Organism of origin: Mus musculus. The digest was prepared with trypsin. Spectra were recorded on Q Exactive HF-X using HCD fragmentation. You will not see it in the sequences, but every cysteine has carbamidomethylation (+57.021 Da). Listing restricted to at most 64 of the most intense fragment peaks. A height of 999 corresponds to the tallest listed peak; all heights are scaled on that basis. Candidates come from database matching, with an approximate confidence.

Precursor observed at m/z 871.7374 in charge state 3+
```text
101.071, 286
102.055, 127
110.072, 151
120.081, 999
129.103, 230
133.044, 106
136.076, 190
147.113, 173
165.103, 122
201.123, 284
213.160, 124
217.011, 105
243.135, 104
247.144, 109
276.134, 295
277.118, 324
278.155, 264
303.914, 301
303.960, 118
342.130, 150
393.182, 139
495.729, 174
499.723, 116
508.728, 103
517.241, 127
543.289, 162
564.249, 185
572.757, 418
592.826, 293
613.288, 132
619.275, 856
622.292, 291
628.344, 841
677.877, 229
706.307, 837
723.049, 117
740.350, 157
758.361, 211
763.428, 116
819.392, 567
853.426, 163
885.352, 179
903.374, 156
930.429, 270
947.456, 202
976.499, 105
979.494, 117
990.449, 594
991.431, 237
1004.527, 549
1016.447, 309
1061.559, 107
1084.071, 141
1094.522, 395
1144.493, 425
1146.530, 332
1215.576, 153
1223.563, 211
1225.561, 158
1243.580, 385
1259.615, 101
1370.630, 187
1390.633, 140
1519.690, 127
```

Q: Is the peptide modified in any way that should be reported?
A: Nope.

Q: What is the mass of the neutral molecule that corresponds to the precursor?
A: A neutral mass of 2612.190 Da follows from (m/z − 1.00728) × 3.

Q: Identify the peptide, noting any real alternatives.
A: ENEMRENLQVFEFQLSPEDMK, probability 0.99

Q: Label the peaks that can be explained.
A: 101.071: imm. Q, 102.055: a1, 120.081: imm. F, 129.103: y1-H2O, 147.113: y1, 201.123: internal-LS, 247.144: internal-VF, 276.134: internal-FQ, 277.118: internal-FE, 278.155: y2, 342.130: internal-PED, 393.182: y3, 499.723: b8-H2O++, 508.728: b8++, 564.249: b9-NH3++, 572.757: b9++, 613.288: b10-H2O++, 619.275: y5, 622.292: b10++, 706.307: y6, 819.392: y7, 885.352: b7-H2O, 903.374: b7, 930.429: y8-NH3, 947.456: y8, 1016.447: b8, 1094.522: y9, 1215.576: a10, 1223.563: y10, 1225.561: b10-H2O, 1243.580: b10, 1370.630: y11, 1390.633: b11, 1519.690: b12

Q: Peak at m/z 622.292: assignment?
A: Peak at m/z 622.292, assigned b10++: the first 10 residues (ENEMRENLQV), charge 2+.

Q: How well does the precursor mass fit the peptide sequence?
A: theoretical_mz=871.7368; error=+0.6 ppm.

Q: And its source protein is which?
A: Aldo-keto reductase family 1, member C12 (Akr1c12, Q91X42), residues 274 to 294.